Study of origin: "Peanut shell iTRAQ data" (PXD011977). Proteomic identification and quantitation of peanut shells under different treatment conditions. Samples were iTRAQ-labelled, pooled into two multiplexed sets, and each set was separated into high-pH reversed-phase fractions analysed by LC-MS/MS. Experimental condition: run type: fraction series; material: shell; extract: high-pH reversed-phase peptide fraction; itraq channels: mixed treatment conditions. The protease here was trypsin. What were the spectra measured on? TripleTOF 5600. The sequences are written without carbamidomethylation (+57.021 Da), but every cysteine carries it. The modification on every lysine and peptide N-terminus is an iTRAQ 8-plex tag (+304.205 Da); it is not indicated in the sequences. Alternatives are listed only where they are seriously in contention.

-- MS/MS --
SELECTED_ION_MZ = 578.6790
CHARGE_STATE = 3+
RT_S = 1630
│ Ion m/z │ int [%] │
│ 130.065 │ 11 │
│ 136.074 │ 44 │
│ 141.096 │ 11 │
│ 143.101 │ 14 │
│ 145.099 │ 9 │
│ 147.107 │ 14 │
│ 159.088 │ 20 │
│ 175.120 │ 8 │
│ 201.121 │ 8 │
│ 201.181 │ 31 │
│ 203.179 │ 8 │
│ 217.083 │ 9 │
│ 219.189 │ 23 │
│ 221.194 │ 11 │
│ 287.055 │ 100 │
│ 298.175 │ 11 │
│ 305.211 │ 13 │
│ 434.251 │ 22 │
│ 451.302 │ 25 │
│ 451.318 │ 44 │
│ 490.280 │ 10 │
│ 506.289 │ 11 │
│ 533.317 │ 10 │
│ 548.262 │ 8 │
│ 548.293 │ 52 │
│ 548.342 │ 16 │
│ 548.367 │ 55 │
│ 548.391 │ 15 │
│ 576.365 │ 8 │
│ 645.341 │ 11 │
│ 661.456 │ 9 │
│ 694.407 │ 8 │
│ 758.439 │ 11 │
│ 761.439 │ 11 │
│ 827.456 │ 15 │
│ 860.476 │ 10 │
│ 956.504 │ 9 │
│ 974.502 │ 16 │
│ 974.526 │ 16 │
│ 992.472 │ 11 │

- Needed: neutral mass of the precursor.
  Using (m/z − 1.00728) × 3, the mass is 1733.015 Da.

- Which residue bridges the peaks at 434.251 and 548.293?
  Delta = 114.042; match: asparagine (N) (residue mass 114.043).

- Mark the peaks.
  298.175 -> internal PIS | 305.211 -> cleaved tag | 434.251 -> b1 | 451.318 -> y1 | 548.293 -> b2 | 548.367 -> y2 | 645.341 -> b3 | 661.456 -> y3 | 758.439 -> b4 | 827.456 -> b5-H2O | 956.504 -> b6-H2O | 974.502 -> b6

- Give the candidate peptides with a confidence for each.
  ENPISEVLPK, 0.99

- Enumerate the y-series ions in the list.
  y1, y2 and y3.